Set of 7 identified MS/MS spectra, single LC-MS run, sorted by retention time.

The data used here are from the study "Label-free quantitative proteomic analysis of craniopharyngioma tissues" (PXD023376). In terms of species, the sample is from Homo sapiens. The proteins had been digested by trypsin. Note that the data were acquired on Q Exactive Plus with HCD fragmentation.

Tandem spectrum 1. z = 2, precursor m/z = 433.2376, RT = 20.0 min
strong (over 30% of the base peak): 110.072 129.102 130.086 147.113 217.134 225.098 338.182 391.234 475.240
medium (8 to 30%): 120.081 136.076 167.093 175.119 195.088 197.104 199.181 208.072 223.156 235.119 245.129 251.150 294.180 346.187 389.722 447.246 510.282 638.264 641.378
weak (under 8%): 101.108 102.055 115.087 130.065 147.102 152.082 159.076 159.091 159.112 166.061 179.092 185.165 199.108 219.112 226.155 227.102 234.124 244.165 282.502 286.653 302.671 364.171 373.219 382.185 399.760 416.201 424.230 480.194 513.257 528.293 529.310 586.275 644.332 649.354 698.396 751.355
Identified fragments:
* 147.113 = y1 +K
* 294.180 = y2 +F
* 391.234 = y3 +P
* 528.293 = y4 +H
* 641.378 = y5 +L
* 389.722 = y6++ +H
* 225.098 = b2 +SH
* 338.182 = b3 +L
* 475.240 = b4 +H
* 286.653 = b5++ +P
* 129.102 = y1-H2O
* 130.086 = y1-NH3
* 510.282 = y4-H2O
* 197.104 = a2
* 447.246 = a4
* 424.230 = prec-H2O++
* 217.134 = int PF-CO
* 223.156 = int HL-CO
* 235.119 = int HP
* 245.129 = int PF
* 251.150 = int HL
* 382.185 = int HPF
* 101.108 = immonium K
* 110.072 = immonium H
* 120.081 = immonium F
Best hit: SHLHPFK (very strong)
Protein's organism: Homo sapiens
Measured neutral mass: 864.461 Da

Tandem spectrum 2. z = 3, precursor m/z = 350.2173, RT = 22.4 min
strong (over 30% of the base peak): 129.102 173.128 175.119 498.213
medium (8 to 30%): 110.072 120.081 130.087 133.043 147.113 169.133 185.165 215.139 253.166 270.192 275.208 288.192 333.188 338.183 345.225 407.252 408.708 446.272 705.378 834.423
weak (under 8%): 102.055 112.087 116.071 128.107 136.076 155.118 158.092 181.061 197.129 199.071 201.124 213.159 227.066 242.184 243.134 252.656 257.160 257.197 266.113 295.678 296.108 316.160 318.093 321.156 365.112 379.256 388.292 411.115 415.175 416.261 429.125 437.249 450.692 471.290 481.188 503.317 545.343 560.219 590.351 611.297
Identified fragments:
* 175.119 = y1 +R
* 333.188 = y3 +GT
* 446.272 = y4 +L
* 545.343 = y5 +V
* 270.192 = b2 +LR
* 407.252 = b3 +H
* 252.656 = b4++ +P
* 158.092 = y1-NH3
* 316.160 = y3-NH3
* 253.166 = b2-NH3
* 379.256 = a3
* 110.072 = immonium H
* 112.087 = immonium R-NH3
Best hit: LRHPVLGTR (very strong)
Protein's organism: Homo sapiens
Measured neutral mass: 1047.630 Da

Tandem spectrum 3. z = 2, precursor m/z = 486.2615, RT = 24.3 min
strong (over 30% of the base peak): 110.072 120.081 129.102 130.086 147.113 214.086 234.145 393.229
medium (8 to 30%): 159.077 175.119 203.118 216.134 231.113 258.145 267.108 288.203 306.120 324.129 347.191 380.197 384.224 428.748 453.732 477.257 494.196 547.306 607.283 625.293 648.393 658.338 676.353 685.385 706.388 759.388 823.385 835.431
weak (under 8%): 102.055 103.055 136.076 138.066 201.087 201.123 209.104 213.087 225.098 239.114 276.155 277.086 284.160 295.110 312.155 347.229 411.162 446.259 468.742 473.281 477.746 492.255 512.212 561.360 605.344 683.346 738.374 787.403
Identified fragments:
* 147.113 = y1 +K
* 234.145 = y2 +S
* 347.229 = y3 +L
* 561.360 = y5 +TL
* 648.393 = y6 +S
* 393.229 = y7++ +H
* 428.748 = y8++ +A
* 324.129 = b3 +DAH
* 411.162 = b4 +S
* 512.212 = b5 +T
* 625.293 = b6 +L
* 738.374 = b7 +L
* 129.102 = y1-H2O
* 130.086 = y1-NH3
* 216.134 = y2-H2O
* 384.224 = y7-H2O++
* 306.120 = b3-H2O
* 494.196 = b5-H2O
* 607.283 = b6-H2O
* 159.077 = a2
* 477.257 = prec-H2O++
* 477.746 = prec-NH3++
* 201.123 = int LS
* 209.104 = int AH
* 225.098 = int HS
* 110.072 = immonium H
Best hit: DAHSTLLSK (very strong)
Protein's organism: Homo sapiens
Measured neutral mass: 970.508 Da

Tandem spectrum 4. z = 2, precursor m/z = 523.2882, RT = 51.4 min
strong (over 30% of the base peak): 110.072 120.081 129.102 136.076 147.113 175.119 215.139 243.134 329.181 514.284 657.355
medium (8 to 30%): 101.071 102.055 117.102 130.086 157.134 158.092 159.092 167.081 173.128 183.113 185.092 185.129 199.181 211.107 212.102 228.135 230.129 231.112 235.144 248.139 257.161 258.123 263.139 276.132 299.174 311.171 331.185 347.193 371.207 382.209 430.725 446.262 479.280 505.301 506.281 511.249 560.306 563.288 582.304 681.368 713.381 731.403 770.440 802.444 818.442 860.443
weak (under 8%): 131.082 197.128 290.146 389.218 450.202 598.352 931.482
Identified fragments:
* 147.113 = y1 +K
* 347.193 = y3 +AE
* 446.262 = y4 +V
* 560.306 = y5 +N
* 657.355 = y6 +P
* 329.181 = y6++
* 770.440 = y7 +I
* 276.132 = b2 +QF
* 389.218 = b3 +I
* 129.102 = y1-H2O
* 130.086 = y1-NH3
* 258.123 = b2-H2O
* 371.207 = b3-H2O
* 582.304 = b5-H2O
* 681.368 = b6-H2O
* 101.071 = a1
* 248.139 = a2
* 514.284 = prec-H2O++
* 311.171 = int PNV
* 382.209 = int PNVA
* 511.249 = int PNVAE
* 102.055 = immonium E
* 120.081 = immonium F
Best hit: QFIPNVAEK (very strong)
Protein's organism: Homo sapiens
Measured neutral mass: 1044.562 Da

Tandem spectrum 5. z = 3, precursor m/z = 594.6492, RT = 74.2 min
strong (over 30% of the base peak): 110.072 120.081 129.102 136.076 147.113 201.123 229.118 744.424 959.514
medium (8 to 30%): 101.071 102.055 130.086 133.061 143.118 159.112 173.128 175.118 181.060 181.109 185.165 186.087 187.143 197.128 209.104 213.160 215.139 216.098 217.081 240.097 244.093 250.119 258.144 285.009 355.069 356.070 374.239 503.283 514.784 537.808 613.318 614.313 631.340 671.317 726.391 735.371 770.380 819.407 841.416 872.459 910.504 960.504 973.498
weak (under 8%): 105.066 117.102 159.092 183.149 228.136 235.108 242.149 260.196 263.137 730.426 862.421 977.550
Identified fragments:
* 147.113 = y1 +K
* 735.371 = y6
* 209.104 = b2 +HA
* 613.318 = b5 +LYQ
* 726.391 = b6 +L
* 910.504 = b8 +LA
* 129.102 = y1-H2O
* 130.086 = y1-NH3
* 258.144 = y2-H2O
* 181.109 = a2
* 101.071 = immonium Q
* 102.055 = immonium E
* 110.072 = immonium H
* 120.081 = immonium F
* 136.076 = immonium Y
Best hit: HALYQLLAHPNFTEK (strong)
Protein's organism: Homo sapiens
Measured neutral mass: 1780.926 Da

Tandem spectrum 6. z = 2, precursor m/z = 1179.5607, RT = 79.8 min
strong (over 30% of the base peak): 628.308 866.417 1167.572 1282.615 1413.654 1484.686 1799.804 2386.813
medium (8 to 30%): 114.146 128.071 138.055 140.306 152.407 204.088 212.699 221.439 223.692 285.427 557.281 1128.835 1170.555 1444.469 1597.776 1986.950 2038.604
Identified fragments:
* 557.281 = y5
* 628.308 = y6 +A
* 866.417 = y8 +TH
* 1167.572 = y11 +TTV
* 1282.615 = y12 +D
* 1413.654 = y13 +M
* 1484.686 = y14 +A
* 1597.776 = y15 +I
* 1799.804 = y17 +SD
* 1170.555 = prec-H2O++
Best hit: MASVGLSDIAMDTTVTHATSHGR (strong)
Protein's organism: Homo sapiens
Measured neutral mass: 2357.107 Da

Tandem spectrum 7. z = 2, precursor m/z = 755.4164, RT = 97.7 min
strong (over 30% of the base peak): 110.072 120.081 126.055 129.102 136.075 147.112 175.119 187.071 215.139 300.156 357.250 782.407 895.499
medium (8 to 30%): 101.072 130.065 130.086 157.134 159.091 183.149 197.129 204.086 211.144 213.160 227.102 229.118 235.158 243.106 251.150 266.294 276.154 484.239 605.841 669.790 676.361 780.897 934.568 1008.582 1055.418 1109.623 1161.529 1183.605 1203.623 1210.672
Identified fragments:
* 147.112 = y1 +K
* 276.154 = y2 +E
* 782.407 = y6
* 895.499 = y7 +I
* 1008.582 = y8 +L
* 1109.623 = y9 +T
* 1210.672 = y10 +T
* 605.841 = y10++
* 187.071 = b2 +GE
* 300.156 = b3 +L
* 129.102 = y1-H2O
* 130.086 = y1-NH3
* 484.239 = b5-H2O
* 101.072 = immonium Q
* 110.072 = immonium H
Best hit: GELTTLIHQLQEK (very strong)
Protein's organism: Homo sapiens
Measured neutral mass: 1508.818 Da